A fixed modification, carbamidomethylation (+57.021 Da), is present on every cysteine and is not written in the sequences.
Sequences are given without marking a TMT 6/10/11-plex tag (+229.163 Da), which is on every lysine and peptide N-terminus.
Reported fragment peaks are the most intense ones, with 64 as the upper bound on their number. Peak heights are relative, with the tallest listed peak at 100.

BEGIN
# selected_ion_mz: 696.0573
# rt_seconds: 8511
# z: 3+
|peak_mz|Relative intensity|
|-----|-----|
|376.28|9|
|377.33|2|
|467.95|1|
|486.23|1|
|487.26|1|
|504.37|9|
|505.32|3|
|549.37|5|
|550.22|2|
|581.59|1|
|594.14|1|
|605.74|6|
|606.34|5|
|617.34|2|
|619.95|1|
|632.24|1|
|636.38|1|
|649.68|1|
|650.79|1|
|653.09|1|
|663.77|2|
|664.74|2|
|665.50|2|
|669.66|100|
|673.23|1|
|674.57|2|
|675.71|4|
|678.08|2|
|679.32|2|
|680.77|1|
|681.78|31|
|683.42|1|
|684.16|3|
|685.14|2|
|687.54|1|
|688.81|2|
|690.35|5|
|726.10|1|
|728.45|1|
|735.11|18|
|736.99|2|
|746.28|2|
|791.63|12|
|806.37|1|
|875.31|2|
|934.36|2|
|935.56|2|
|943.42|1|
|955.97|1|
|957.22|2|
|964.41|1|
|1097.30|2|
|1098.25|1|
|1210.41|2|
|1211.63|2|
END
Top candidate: YLNSVQYIEELQK picked at isotope +1 (confidence 55%); else YLNSVQ[+0.9840]YIEELQK (confidence 30%)
The 1 Da shift has two readings: isotope or deamidation.
Peak annotations for the first candidate: y1 376.28 | y2 504.37 | y3 617.34 | y5 875.31 | b6 934.36 | b7^2 549.37 | b8 1210.41 | b8^2 605.74 | b10^2 735.11 | b11^2 791.63 | y1 M+1 377.33 | y2 M+1 505.32

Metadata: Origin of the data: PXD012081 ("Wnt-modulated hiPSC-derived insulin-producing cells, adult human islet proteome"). The sample was taken from Homo sapiens. Recorded for this sample: run type: fraction series; material: hiPSC-derived pancreatic endocrine cells and adult pancreatic islets (mixed in TMT pool); extract: basic pH reversed-phase peptide fraction. Proteins were proteolysed with trypsin. Spectra were recorded on Orbitrap Fusion using CID fragmentation. Fragment tolerance: 0.5 m/z.